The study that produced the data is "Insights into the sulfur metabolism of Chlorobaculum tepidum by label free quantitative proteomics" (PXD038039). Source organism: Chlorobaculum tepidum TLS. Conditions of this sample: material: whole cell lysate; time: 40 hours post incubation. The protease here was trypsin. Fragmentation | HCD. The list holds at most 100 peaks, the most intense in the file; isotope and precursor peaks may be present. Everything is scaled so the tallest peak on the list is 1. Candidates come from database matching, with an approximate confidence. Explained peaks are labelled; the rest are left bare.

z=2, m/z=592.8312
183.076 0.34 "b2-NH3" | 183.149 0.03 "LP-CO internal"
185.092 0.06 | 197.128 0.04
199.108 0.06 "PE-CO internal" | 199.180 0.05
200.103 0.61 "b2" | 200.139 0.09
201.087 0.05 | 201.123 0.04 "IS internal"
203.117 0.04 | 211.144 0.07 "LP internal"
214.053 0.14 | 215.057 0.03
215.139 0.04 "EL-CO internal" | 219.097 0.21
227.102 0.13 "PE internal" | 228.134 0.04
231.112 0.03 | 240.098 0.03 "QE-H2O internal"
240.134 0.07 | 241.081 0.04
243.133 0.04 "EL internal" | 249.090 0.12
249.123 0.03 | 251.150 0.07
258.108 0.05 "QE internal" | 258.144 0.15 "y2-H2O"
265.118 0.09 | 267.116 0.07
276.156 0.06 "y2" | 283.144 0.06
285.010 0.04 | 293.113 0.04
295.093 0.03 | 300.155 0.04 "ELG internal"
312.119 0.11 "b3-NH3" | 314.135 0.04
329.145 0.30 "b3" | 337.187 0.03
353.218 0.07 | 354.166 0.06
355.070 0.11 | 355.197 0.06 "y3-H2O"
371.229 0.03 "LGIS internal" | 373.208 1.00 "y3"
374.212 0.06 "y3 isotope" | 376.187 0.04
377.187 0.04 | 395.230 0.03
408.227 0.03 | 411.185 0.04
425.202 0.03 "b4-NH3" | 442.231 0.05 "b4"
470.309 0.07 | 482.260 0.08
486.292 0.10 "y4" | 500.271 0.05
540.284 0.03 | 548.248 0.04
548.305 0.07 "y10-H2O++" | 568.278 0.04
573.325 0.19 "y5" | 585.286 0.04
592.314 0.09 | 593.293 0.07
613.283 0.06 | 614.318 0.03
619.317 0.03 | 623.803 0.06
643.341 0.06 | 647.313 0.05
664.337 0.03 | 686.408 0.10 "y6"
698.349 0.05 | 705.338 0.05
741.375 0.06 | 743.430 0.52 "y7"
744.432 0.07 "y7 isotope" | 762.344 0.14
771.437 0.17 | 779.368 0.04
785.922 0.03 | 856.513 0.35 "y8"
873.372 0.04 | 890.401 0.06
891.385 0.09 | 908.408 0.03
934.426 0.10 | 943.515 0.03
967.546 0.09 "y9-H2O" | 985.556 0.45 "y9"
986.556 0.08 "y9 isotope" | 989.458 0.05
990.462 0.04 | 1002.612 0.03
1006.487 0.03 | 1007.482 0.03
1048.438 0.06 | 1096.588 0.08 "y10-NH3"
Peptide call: AQELGISLPEK 99%
PTMs: none; Chemical formula: C52H89N13O18; Theoretical neutral mass: 1183.6449 Da; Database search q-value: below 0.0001; From protein: Citramalate synthase (leuA-1, Q8KES0); Organism: Chlorobaculum tepidum; Precursor neutral mass: 1183.648 Da